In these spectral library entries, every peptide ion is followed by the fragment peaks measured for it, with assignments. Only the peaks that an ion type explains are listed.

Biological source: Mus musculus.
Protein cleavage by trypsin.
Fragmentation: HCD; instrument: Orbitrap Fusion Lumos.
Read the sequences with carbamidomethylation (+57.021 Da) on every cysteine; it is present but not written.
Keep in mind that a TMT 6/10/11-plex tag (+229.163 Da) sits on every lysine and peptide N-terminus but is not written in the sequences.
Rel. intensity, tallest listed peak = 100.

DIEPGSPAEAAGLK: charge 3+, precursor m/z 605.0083
141.102|13 "int. PA-CO"
155.081|3 "int. PG"
169.097|23 "int. PA"
173.092|2 "int. AE-CO"
201.087|6 "int. AE"
224.103|8 "int. PGS-H2O"
230.170|16 "cleaved tag"
242.113|4 "int. PGS"
256.129|2 "int. SPA"
272.124|2 "int. AEA"
298.140|37 "int. PAE"
345.197|16 "b1"
369.177|9 "int. PAEA"
376.276|55 "y1"
410.204|2 "int. PGSPA"
430.286|6 "a2"
458.281|17 "b2"
489.360|23 "y2"
539.246|5 "int. PGSPAE"
546.381|88 "y3"
559.329|9 "a3"
569.313|3 "b3-H2O"
587.324|100 "b3"
617.418|50 "y4"
684.376|5 "b4"
688.455|29 "y5"
713.402|3 "a5"
723.386|4 "b5-H2O"
741.397|33 "b5"
799.487|3 "y6-H2O"
800.435|30 "a6"
810.419|69 "b6-H2O"
817.497|13 "y6"
828.429|97 "b6"
888.534|8 "y7"
968.524|3 "a8"
985.587|3 "y8"
996.519|11 "b8"
1097.566|2 "a9"
1125.561|5 "b9"
Probability correct: 99%